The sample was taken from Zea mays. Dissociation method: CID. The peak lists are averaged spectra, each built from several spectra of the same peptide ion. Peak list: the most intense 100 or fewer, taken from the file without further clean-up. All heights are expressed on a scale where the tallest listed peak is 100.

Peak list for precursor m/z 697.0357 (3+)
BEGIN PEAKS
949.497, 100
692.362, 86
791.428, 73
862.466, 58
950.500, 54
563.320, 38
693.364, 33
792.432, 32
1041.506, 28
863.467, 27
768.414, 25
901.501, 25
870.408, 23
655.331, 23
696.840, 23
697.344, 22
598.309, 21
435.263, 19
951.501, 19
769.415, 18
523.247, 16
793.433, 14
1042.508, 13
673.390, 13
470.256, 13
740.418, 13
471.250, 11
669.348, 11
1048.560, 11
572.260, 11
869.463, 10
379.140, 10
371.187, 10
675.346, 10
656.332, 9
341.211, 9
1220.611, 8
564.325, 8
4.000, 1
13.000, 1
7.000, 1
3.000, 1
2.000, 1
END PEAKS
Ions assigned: 435.263 -> y3 +FIR | 563.320 -> y4 +Q | 692.362 -> y5 +E | 791.428 -> y6 +V | 862.466 -> y7 +A | 949.497 -> y8 +S | 1048.560 -> y9 +V | 1220.611 -> y11 +GD | 341.211 -> b4 | 470.256 -> b5 +E | 598.309 -> b7 +GA | 655.331 -> b8 +G | 768.414 -> b9 +L | 869.463 -> b10 +T | 1041.506 -> b12 +GD | 740.418 -> a9 | 371.187 -> internal-AVAE | 564.325 -> y4 isotope | 656.332 -> b8 isotope | 693.364 -> y5 isotope | 769.415 -> b9 isotope | 792.432 -> y6 isotope | 793.433 -> y6 2nd isotope | 863.467 -> y7 isotope | 950.500 -> y8 isotope | 951.501 -> y8 2nd isotope | 1042.508 -> b12 isotope
Matches:
1. VAVAEGAGLTGDVSAVEQFIR	0.99
Modifications: none | Elemental formula: C91H149N25O31 | Theoretical neutral mass: 2088.0851 Da | Explained intensity: 81% | Backbone bonds with an ion: 13 of 20 | Order not shown by the fragments: V1-A4, G6-A7, G11-D12, F19-R21